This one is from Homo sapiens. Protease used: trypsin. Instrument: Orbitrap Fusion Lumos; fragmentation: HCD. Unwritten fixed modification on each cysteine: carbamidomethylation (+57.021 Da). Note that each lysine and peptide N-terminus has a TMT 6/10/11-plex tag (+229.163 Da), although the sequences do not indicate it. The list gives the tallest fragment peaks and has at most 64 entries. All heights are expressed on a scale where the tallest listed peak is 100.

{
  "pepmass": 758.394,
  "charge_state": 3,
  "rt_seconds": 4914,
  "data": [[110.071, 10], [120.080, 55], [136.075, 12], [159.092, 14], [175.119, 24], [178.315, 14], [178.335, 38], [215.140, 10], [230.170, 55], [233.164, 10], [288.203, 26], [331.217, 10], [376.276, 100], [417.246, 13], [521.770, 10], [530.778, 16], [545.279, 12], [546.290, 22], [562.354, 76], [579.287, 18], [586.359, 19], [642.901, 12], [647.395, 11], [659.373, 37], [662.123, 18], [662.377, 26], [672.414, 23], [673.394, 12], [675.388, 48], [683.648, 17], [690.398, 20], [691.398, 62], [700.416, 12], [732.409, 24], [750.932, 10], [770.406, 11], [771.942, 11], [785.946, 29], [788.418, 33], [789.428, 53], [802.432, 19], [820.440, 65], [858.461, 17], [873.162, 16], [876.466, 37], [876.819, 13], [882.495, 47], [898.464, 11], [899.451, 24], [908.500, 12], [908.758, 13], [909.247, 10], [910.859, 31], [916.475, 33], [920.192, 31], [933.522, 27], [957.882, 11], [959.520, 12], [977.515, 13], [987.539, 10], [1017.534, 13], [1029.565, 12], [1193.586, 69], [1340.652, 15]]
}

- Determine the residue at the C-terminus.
  Lysine [K].

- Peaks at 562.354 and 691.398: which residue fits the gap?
  Taking the difference yields 129.044, in agreement with glutamate (E), residue mass 129.043.

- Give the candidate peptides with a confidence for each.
  TSSGLGGSTTDFLEEWK
Conf.: 99%

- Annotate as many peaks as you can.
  {"y1": 376.28, "y2": 562.35, "y3": 691.40, "y4": 820.44, "y5": 933.52, "b1": 331.22, "b5": 675.39, "b6": 732.41, "b7": 789.43, "b8": 876.47, "b9": 977.52, "b11": 1193.59, "b12": 1340.65, "y3-H2O": 673.39, "y4-H2O": 802.43, "a5": 647.40, "F immonium": 120.08, "W immonium": 159.09, "intact tag": 230.17}

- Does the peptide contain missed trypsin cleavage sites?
  Missed cleavages: none.

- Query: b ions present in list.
  b1, b5, b6, b7, b8, b9, b11 and b12.

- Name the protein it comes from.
  PRKC apoptosis WT1 regulator protein (PAWR, Q96IZ0), residues 8 to 24.